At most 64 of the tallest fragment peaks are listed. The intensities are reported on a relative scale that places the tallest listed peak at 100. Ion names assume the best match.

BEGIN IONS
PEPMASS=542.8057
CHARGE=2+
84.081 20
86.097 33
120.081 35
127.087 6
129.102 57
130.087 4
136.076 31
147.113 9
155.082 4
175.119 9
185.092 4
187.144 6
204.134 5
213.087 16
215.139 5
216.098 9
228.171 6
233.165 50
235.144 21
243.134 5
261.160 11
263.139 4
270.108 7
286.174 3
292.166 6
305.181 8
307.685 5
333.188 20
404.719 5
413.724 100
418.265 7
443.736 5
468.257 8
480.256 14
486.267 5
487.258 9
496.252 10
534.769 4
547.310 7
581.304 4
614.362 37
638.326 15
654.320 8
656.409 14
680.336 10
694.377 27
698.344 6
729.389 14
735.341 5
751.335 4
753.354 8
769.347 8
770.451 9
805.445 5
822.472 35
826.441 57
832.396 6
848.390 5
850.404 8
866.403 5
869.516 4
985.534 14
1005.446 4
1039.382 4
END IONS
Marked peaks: 147.11 y1 +K | 204.13 y2 +G | 305.18 y3 +T | 418.27 y4 +I | 547.31 y5 +E | 694.38 y6 +F | 822.47 y7 +K | 985.53 y8 +Y | 263.14 b2 +VY | 129.10 y1-18 | 130.09 y1-17 | 805.45 y7-17 | 235.14 a2 | 84.08 imm(K-17) | 86.10 imm(L/I) | 120.08 imm(F) | 136.08 imm(Y)
Peptide call: VYKFEITGK
Certainty: 99%
Chemical formula: C52H81N11O14
Monoisotopic mass: 1083.5964 Da
Matched intensity: 36%
Bond coverage: 8 of 8
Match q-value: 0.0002
Protein: Putative heme-copper oxidase subunit II (coxB, A0A2K5ASZ2)
Position in protein: 76-84
Species: Candidatus Nitrosocaldus
Neutral mass: 1083.597 Da
Order taken from the database: none

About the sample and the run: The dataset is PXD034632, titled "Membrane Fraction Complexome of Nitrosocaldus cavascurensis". Sampled organism(s): Candidatus Nitrosocaldus cavascurensis. The study investigates the subunit composition of the archaeal ammonia monooxygenase (AMO) complex using blue-native PAGE complexome profiling of membrane protein complexes. This dataset covers the thermophilic ammonia-oxidizing archaeon Nitrosocaldus cavascurensis, grown as a bioreactor batch culture; selected gel bands from one membrane preparation were analysed by mass spectrometry. The sample: material: cell membrane fraction; medium: freshwater medium with 1 mM ammonium chloride and 1 mM pyruvate; setting: bioreactor batch culture at 68 °C, pH 7.0; extract: n-dodecyl-beta-D-maltoside solubilized membrane proteins, blue-native PAGE gel bands. Cleaved with trypsin. Instrument used: Q Exactive HF. Peaks come from MaxQuant's processed lists, in which most multiply charged fragments are given as 1+.